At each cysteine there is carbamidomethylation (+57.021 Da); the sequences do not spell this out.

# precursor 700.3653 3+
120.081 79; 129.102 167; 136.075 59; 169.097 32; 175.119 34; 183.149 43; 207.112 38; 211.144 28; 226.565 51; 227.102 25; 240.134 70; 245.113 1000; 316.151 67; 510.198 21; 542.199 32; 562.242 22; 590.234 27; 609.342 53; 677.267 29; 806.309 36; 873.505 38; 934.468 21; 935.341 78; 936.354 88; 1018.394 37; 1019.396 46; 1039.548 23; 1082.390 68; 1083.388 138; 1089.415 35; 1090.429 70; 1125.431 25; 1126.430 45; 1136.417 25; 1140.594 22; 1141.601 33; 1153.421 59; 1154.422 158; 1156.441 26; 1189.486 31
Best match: GYKPNNIFYEGVDVDIKK, probability 60%; alternatively other, probability 40%
Annotation: y8 (873.505); b8 (934.468); y1-H2O (129.102); Imm-F (120.081); Imm-Y (136.075)

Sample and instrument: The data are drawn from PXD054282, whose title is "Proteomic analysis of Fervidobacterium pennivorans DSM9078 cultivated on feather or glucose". Species: Fervidobacterium pennivorans DSM 9078. Sample conditions: strain: DSM 9078; genome: CP003260. Peptides were generated by digestion with trypsin. Analysis was carried out on Orbitrap Exploris 480.